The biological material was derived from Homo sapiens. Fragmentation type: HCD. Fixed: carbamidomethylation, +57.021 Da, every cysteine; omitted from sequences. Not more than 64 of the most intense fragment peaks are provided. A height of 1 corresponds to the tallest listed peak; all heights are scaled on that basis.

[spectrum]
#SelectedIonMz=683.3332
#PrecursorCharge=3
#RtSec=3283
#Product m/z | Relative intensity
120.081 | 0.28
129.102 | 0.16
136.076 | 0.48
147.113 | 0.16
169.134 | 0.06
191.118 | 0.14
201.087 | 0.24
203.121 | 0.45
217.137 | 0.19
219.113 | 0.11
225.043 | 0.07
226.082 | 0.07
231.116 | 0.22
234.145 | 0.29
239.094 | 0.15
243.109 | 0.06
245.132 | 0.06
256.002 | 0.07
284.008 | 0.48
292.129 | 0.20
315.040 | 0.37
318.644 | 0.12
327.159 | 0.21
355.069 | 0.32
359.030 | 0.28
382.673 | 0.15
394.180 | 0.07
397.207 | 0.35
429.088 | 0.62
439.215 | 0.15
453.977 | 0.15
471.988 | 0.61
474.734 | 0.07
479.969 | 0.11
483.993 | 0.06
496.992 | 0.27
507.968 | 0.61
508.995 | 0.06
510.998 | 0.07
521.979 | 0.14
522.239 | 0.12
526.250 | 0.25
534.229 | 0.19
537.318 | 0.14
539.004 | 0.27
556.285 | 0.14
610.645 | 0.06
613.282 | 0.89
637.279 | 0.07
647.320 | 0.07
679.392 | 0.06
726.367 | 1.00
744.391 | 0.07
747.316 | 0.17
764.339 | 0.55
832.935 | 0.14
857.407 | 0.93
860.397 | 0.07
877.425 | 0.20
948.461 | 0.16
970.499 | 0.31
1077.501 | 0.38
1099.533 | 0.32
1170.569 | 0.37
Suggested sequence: MVYQNQIAELMLSEYSK with an M+1 precursor (probable, 90%)
Calculated mass: 2045.9802 Da; Explained intensity: 56%; Protein: Rho GTPase-activating protein 15 (ARHGAP15, Q53QZ3); Protein's organism: Homo sapiens
Ions assigned: y1-H2O (129.102), imm. Y (136.076), y1 (147.113), int. AE (201.087), a2 (203.121), int. LM-CO (217.137), b2 (231.116), y2 (234.145), int. QN (243.109), int. LM (245.132), int. YQ (292.129), b3 (394.180), y3 (397.207), b4 (522.239), y4 (526.250), int. YQNQ (534.229), y5 (613.282), y6 (726.367), b6-NH3 (747.316), b6 (764.339), y7 (857.407), b7-NH3 (860.397), b7 (877.425), b8 (948.461), y8 (970.499), b9 (1077.501), y9 (1099.533), y10 (1170.569)